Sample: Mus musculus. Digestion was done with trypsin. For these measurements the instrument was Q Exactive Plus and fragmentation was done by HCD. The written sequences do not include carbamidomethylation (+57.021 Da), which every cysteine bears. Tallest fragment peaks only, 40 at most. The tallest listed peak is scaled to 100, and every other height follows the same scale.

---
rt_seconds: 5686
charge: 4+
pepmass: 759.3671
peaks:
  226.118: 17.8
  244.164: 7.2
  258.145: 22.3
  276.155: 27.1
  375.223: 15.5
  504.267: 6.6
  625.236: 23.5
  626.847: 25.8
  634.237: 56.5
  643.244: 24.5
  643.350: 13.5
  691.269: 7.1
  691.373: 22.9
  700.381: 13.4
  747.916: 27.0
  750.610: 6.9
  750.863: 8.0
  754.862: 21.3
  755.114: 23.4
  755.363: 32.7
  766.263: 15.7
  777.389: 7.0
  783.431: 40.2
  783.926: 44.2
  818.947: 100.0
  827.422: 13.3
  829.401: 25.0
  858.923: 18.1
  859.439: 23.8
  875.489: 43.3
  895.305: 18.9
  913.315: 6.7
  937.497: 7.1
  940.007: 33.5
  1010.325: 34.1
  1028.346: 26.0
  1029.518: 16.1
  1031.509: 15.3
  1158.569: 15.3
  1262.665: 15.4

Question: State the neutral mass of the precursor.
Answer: Multiplying (m/z − 1.00728) by 4 gives a neutral mass of 3033.439 Da.

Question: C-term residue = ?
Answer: Lysine, i.e. K.

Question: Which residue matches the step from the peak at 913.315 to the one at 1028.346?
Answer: It works out to 115.031, which fits aspartate (D) (residue mass 115.027).

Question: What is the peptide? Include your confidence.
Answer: ESGDHEEEDKEIAALEGERPLPVEVEK [confident]

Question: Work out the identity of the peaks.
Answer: 276.16 (y2+); 375.22 (y3+); 504.27 (y4+); 700.38 (y6+); 626.85 (y11++); 691.37 (y12++); 747.92 (y13++); 783.43 (y14++); 818.95 (y15++); 875.49 (y16++); 940.01 (y17++); 913.32 (b8+); 1028.35 (b9+); 643.24 (b11++); 258.15 (y2-H2O+); 766.26 (b7-H2O+); 895.31 (b8-H2O+); 1010.33 (b9-H2O+); 634.24 (b11-H2O++); 691.27 (b12-NH3++); 754.86 (precursor-H2O++++); 755.11 (precursor-NH3++++); 755.36 (precursor-NH3++++ M+1); 783.93 (y14++ M+1)

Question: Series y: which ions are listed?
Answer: y2, y3, y4, y6, y11, y12, y13, y14, y15, y16 and y17.

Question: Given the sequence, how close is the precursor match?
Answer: We calculate m/z 759.3676, so the error is -0.7 ppm.

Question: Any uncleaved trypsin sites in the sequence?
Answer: The sequence shows 1: after K10.